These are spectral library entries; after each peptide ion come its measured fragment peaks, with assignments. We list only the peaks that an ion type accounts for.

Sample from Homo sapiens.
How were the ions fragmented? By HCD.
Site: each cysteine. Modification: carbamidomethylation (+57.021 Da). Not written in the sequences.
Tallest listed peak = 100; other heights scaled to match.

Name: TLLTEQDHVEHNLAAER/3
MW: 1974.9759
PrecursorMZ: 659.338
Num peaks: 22
110.072 6 imm H
175.120 13 y1
187.145 100 a2
209.141 2 int HV-CO
215.141 39 b2
231.099 2 int TE
237.136 3 int HV
253.096 3 int DH
304.161 2 y2
328.224 2 b3
358.175 3 y3-NH3
375.201 4 y3
446.239 11 y4
559.325 8 y5
673.366 11 y6
810.429 21 y7
824.891 3 y14++
881.430 3 y15++
921.459 2 y8-H2O
939.470 33 y8
1038.545 13 y9
1175.605 8 y10
Posterior probability: 0.99